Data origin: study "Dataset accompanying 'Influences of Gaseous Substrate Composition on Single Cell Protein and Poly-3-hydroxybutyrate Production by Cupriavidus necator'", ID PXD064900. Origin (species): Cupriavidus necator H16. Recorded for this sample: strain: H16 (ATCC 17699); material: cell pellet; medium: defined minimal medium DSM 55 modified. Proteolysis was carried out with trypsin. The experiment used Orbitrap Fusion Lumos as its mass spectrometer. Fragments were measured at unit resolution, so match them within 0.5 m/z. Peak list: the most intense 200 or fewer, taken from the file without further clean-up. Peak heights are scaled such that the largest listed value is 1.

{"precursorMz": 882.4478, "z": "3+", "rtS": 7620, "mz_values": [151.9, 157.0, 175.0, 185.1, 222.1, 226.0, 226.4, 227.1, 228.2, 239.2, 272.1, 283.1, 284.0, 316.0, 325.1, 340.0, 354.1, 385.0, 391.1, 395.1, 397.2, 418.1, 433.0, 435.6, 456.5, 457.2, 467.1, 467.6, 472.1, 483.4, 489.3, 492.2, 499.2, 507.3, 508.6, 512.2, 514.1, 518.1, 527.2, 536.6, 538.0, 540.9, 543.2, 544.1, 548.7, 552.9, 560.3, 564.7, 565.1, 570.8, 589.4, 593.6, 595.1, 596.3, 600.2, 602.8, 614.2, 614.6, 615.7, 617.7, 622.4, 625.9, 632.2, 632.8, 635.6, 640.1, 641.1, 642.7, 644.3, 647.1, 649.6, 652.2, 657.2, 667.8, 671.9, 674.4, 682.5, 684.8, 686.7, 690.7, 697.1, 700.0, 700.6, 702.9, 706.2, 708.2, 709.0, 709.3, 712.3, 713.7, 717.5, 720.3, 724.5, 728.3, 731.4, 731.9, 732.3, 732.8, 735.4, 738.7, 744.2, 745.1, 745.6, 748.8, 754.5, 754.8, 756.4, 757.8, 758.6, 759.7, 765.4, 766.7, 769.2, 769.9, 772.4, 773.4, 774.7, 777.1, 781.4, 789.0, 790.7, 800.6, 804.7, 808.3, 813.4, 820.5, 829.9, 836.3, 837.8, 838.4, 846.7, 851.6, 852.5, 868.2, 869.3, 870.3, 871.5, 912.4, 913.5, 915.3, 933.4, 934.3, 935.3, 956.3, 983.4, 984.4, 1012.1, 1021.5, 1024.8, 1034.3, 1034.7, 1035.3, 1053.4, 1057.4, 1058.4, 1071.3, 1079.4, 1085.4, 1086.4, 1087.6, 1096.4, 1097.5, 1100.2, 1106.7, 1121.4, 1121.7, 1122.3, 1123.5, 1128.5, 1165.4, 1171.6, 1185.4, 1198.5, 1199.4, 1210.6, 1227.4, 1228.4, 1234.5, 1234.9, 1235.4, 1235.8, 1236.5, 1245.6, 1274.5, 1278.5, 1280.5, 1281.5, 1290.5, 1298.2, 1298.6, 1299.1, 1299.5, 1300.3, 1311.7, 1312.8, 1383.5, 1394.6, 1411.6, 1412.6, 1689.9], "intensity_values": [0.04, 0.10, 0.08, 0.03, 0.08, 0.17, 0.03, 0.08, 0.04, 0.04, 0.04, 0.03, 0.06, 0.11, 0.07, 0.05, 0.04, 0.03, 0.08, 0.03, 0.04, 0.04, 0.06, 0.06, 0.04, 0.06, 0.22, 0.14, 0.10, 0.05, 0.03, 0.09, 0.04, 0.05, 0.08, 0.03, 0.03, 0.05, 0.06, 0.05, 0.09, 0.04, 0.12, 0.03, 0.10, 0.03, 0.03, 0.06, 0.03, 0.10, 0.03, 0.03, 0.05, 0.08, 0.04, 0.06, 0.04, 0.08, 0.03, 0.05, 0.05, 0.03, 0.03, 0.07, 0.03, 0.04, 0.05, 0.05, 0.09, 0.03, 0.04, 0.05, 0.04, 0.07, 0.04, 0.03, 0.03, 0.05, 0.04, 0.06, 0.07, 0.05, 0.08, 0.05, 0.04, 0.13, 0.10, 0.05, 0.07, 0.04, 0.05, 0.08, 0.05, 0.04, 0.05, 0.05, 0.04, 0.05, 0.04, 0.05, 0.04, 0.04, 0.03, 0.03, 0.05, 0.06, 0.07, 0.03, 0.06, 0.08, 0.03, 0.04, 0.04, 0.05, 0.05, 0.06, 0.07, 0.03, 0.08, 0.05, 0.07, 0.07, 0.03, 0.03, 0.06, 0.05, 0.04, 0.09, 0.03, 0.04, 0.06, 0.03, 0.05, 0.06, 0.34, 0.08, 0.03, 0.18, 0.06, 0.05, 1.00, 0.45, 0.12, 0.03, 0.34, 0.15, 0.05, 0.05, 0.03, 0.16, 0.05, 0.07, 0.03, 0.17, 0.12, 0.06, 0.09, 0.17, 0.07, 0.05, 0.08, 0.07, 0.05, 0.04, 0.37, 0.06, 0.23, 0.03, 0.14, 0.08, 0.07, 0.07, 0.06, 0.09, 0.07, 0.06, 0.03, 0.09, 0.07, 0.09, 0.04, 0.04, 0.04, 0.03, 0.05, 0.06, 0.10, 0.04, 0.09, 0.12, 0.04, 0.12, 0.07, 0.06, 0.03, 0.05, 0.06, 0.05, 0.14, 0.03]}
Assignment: SDIPQVM[+15.9949]NGLGVAIISTPQGLM[+15.9949]TDR, probability 99%
Mods: oxidation on M7 and oxidation on M22
Molecular formula: C111H189N31O39S2
Monoisotopic mass: 2644.3200 Da
Precursor error: +0.6 ppm
Explained intensity: 23%
Cleavages seen: 12 of 24
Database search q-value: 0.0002
Protein's organism: Cupriavidus necator
Annotated peaks: y1-H2O at 157.0 | b3 at 316.0 | y3 at 391.1 | b4-H2O at 395.1 | y8^2 at 467.1 | b12^2 at 614.6 | b6 at 640.1 | y6 at 708.2 | y7 at 836.3 | y8-H2O at 915.3 | y8 at 933.4 | y8 13C at 934.3 | y9 at 1034.3 | y10 at 1121.4 | b11 at 1128.5 | y22^2 at 1165.4 | y11 at 1234.5 | b13 at 1298.6 | b14 at 1411.6